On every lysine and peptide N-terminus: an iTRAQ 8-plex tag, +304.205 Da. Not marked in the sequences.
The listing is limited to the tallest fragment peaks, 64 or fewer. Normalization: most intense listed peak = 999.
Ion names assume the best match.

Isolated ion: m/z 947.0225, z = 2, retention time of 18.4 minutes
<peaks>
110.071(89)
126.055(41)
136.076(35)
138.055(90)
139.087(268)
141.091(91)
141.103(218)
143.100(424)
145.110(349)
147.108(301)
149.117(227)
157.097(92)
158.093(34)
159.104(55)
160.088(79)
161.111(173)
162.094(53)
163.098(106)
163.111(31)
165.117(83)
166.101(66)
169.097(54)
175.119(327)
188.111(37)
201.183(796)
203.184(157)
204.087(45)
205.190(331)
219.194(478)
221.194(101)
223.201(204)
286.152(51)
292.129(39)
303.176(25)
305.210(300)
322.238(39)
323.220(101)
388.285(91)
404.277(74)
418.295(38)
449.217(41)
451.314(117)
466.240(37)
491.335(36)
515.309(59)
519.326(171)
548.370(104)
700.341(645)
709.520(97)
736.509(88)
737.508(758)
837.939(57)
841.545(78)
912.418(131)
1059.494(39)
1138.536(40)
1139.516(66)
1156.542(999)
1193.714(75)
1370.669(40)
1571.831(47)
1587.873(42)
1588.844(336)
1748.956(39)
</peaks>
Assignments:
  175.12 y1
  303.18 y2
  466.24 y3
  700.34 y5
  912.42 y7
  1059.49 y8
  1156.54 y9
  737.51 b1
  1193.71 b5
  158.09 y1-NH3
  286.15 y2-NH3
  449.22 y3-NH3
  1138.54 y9-H2O
  1139.52 y9-NH3
  709.52 a1
  136.08 imm Y
Leading candidate: KPFPDYAYQR [99%]
Chemical formula: C75[13C]14H133N21[15N]2O22; Precursor mass error: -5.4 ppm; Measured neutral mass: 1892.030 Da

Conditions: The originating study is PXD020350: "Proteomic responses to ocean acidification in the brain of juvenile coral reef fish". The sample was taken from Acanthochromis polyacanthus. Experimental condition: material: whole brain; time: juvenile, 5 weeks old; extract: protein, tryptic peptides, SCX fractionated; mixed channels: control and elevated CO2 (short-term, long-term, inter-generational) for sensitive and tolerant parental phenotypes. Proteolysis: trypsin. The mass spectrometer used for acquisition was Q Exactive HF.